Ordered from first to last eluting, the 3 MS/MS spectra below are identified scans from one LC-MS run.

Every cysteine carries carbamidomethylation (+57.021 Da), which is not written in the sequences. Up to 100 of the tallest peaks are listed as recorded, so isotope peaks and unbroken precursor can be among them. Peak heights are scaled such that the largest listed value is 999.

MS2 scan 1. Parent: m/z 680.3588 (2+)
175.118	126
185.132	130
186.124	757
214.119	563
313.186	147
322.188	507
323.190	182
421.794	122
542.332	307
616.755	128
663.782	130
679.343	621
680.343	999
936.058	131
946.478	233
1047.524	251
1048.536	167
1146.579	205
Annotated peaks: 186.124 is a2; 214.119 is b2; 313.186 is b3; 322.188 is y7++; 542.332 is y6; 946.478 is y10; 1047.524 is y11; 1146.579 is y12
Candidate: NVVTSSETPGLGAK [0.90]
PTMs: none | Elemental formula: C57H98N16O22 | Intensity explained: 52%

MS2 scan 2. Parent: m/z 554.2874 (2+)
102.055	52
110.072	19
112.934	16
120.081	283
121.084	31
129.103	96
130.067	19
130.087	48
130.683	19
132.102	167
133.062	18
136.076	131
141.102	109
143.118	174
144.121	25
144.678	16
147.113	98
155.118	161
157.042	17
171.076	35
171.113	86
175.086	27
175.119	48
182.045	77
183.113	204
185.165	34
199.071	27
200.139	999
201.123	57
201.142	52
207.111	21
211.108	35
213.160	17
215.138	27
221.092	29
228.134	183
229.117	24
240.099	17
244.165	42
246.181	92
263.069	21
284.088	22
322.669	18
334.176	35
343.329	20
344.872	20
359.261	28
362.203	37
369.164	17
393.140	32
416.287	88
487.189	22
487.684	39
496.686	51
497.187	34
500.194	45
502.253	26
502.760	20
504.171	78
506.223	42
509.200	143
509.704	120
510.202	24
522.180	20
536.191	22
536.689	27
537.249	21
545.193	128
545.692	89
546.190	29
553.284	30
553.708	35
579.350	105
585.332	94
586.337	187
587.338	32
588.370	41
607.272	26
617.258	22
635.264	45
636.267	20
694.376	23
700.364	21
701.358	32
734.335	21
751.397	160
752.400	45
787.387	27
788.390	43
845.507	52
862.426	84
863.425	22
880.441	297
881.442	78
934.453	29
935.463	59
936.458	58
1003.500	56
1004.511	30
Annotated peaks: 102.055 is imm E; 129.103 is y1-H2O; 130.087 is y1-NH3; 136.076 is imm Y; 147.113 is y1; 200.139 is a2; 201.142 is a2 isotope; 211.108 is b2-NH3; 228.134 is b2; 246.181 is y2; 334.176 is int. YGL; 359.261 is y3; 393.140 is int. GDYG; 416.287 is y4; 579.350 is y5; 694.376 is y6; 751.397 is y7; 752.400 is y7 isotope; 862.426 is y8-H2O; 863.425 is y8-H2O isotope; 880.441 is y8; 881.442 is y8 isotope
Candidate: NIEGDYGLVK [0.99]
PTMs: none | Elemental formula: C49H78N12O17 | Intensity explained: 41%

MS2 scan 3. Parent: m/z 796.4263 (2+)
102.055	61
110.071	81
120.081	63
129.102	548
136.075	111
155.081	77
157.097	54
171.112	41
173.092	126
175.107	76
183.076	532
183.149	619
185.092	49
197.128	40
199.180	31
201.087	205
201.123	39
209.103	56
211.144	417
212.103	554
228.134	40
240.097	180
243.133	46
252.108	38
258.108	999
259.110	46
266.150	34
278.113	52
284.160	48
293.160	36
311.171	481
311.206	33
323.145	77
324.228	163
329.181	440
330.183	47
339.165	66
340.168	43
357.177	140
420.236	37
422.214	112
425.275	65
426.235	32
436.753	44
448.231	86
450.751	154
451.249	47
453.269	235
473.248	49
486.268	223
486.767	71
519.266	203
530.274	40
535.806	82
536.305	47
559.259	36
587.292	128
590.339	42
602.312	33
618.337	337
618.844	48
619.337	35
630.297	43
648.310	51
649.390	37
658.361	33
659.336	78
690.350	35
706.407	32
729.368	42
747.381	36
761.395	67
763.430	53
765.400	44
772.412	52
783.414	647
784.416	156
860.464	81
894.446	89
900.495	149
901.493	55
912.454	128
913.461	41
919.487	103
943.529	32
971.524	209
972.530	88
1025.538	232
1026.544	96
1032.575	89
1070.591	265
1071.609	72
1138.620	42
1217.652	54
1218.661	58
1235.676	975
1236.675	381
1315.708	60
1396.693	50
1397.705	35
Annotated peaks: 102.055 is a1; 110.071 is imm H; 120.081 is imm F; 129.102 is int. GV-CO; 157.097 is int. GV; 171.112 is int. AV; 173.092 is a2; 183.076 is b2-H2O; 183.149 is int. PI-CO; 197.128 is int. VP; 201.087 is b2; 209.103 is int. HA; 211.144 is int. PI; 228.134 is int. AGV; 240.097 is b3-H2O; 243.133 is int. LE; 252.108 is int. GGH; 258.108 is b3; 259.110 is b3 isotope; 311.171 is int. PVGG; 323.145 is int. GGHA; 324.228 is int. PIL; 329.181 is a4; 330.183 is a4 isotope; 339.165 is b4-H2O; 357.177 is b4; 448.231 is int. PVGGH; 453.269 is int. PILE; 473.248 is y4; 519.266 is int. PVGGHA; 530.274 is y5; 587.292 is y6; 618.337 is y12++; 618.844 is y12++ isotope; 649.390 is int. PILEPV; 783.414 is y8; 784.416 is y8 isotope; 894.446 is y9-H2O; 912.454 is y9; 913.461 is y9 isotope; 1025.538 is y10; 1026.544 is y10 isotope; 1138.620 is y11; 1235.676 is y12; 1236.675 is y12 isotope
Candidate: EAGVPILEPVGGHAVF [0.99]
PTMs: none | Elemental formula: C74H114N18O21 | Intensity explained: 69%

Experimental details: Proteins were digested with trypsin. Setup: Q Exactive HF, HCD.